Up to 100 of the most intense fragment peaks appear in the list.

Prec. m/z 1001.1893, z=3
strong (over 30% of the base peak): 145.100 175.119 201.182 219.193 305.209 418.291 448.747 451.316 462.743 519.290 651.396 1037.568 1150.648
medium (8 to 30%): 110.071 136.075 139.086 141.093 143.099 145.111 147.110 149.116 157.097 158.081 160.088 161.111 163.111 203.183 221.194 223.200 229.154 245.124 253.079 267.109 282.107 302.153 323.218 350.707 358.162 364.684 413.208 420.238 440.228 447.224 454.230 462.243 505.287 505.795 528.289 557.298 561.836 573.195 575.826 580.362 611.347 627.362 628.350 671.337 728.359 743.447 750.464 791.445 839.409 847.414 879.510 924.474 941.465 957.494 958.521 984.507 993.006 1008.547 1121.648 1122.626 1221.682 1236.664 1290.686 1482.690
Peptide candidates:
1. (itraq8)-DHNGPVLIASPDGGMDIEEVAEK(itraq8) (prob. 99%)
Precursor mass error: +4.6 ppm; Cleavages seen: 18 of 22; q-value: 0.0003; From protein: Succinate--CoA ligase [GDP-forming] subunit beta, mitochondrial (C7M84_020658, A0A423U904); Species: Penaeus vannamei; Observed mass: 3000.546 Da
Fragment ions:
  110.071 imm. H
  305.209 intact tag
  358.162 DIE internal
  364.684 b4(2+)
  413.208 b5(2+)
  420.238 b1
  451.316 y1
  454.230 b6-17(2+)
  462.743 b6(2+)
  519.290 b7(2+)
  557.298 b2
  573.195 PDGGMD internal
  575.826 b8(2+)
  580.362 y2
  611.347 b9(2+)
  651.396 y3
  671.337 b3
  728.359 b4
  750.464 y4
  847.414 y13(2+)
  879.510 y5
  924.474 b6
  1008.547 y6
  1037.568 b7
  1121.648 y7
  1150.648 b8
  1221.682 b9
  1236.664 y8

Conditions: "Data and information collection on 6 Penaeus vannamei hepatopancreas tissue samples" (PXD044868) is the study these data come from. Sample organism: Penaeus vannamei. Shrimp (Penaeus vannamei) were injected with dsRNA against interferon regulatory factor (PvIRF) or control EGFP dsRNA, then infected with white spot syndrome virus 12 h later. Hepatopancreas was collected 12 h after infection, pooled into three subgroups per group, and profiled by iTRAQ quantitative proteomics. Sample conditions: material: hepatopancreas; treatment: white spot syndrome virus infection; time: 12 h post infection. Digestion enzyme: trypsin. What were the spectra measured on? Q Exactive HF.